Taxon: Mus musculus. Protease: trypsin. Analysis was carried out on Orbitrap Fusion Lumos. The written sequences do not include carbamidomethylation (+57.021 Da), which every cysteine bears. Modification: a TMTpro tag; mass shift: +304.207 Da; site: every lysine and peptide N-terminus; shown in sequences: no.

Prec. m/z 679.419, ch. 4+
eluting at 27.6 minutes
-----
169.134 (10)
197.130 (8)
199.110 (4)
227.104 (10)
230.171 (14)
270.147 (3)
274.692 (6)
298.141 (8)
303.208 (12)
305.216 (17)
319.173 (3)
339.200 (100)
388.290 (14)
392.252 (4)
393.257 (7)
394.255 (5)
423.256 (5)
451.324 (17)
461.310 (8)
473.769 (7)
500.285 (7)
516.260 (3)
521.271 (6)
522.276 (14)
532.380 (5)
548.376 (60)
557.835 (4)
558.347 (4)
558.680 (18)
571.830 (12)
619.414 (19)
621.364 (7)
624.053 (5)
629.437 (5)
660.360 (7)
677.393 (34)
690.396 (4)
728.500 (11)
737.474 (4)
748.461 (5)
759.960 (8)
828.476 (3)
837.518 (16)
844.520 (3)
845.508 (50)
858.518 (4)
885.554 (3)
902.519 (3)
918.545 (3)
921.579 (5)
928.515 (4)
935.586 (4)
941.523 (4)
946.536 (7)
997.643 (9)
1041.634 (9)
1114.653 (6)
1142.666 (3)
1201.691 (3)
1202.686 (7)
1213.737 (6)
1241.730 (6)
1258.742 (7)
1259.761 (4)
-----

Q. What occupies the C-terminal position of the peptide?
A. Lysine, i.e. K.

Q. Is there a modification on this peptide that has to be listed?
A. None.

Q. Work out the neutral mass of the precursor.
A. 2713.647 Da, calculated as (m/z − 1.00728) × 4.

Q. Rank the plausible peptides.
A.
  RTDPATPVVKPVPEAPK - near certain, 99%

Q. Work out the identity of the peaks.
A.
PV-CO internal: 169.134
PV internal: 197.130
TP internal: 199.110
PE internal: 227.104
PAT internal: 270.147
y(2)++: 274.692
PEA internal: 298.141
tag ion: 305.216
b(3)++: 339.200
y(5)++: 423.256
y(1)+: 451.324
b(1)+: 461.310
b(6)++: 473.769
VK internal: 532.380
y(2)+: 548.376
b(10)+++: 558.680
b(8)++: 571.830
y(3)+: 619.414
b(9)++: 621.364
b(12)+++: 624.053
VKP internal: 629.437
b(3)-NH3+: 660.360
b(3)+: 677.393
PVVK internal: 728.500
y(8)++: 737.474
y(4)+: 748.461
y(5)-NH3+: 828.476
b(10)++: 837.518
y(5)+: 845.508
b(6)-H2O+: 928.515
b(12)++: 935.586
b(6)+: 946.536
y(7)+: 1041.634
a(8)+: 1114.653
b(8)+: 1142.666
b(9)+: 1241.730

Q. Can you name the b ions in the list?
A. b1, b3, b6, b8, b9, b10 and b12.

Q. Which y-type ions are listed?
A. y1, y2, y3, y4, y5, y7 and y8.

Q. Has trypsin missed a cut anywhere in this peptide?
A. Cleavage was missed after R1, for a total of 1.